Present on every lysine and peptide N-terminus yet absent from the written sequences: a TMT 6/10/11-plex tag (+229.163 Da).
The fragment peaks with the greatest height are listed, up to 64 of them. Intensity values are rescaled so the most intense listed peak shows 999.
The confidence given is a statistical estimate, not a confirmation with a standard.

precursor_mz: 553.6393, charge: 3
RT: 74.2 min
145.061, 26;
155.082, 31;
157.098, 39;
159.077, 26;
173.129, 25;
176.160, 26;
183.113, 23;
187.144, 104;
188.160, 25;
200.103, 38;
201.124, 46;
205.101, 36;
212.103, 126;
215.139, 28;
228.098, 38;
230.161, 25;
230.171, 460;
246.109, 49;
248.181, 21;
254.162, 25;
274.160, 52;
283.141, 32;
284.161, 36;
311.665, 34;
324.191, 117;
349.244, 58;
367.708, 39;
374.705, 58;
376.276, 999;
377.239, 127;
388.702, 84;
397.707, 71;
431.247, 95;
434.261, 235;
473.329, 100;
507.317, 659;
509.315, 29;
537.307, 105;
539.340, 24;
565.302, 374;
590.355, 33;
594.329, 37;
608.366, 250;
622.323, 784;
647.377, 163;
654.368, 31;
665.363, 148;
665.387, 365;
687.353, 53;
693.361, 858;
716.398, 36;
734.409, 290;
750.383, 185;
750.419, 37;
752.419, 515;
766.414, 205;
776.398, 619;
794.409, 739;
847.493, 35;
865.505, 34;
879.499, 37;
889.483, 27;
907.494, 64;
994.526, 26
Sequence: FGMGATLSGTMK
Conf.: firm, 99%
Formula: C67[13C]8H125N15[15N]2O20S2; Error: +1.4 ppm; Bonds covered: 11 of 11; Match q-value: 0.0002
Ion assignments: internal SG = 145.061, internal GT = 159.077, internal LS-CO = 173.129, internal LS-H2O = 183.113, internal TL-CO = 187.144, internal LS = 201.124, internal TL = 215.139, internal SGT-H2O = 228.098, intact tag = 230.171, internal SGT = 246.109, y2^2 = 254.162, y4-H2O^2 = 324.191, a1 = 349.244, y5-H2O^2 = 367.708, y1 = 376.276, b1 = 377.239, b2 = 434.261, y2 = 507.317, a3 = 537.307, b3 = 565.302, y3-H2O = 590.355, a4 = 594.329, y3 = 608.366, b4 = 622.323, y4-H2O = 647.377, a5 = 665.363, y4 = 665.387, b5 = 693.361, y5-H2O = 734.409, y5 = 752.419, a6 = 766.414, b6-H2O = 776.398, b6 = 794.409, y6-H2O = 847.493, y6 = 865.505, a7 = 879.499, b7-H2O = 889.483, b7 = 907.494, b8 = 994.526

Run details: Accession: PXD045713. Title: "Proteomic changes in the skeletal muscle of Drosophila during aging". This sample is of Drosophila melanogaster origin. Experimental condition: run type: fraction series; strain: w1118; material: thorax (skeletal muscle), male; mixed conditions: age 1 week and 8 weeks; fraction: 15. Protease used: trypsin. Instrument: Orbitrap Fusion, HCD.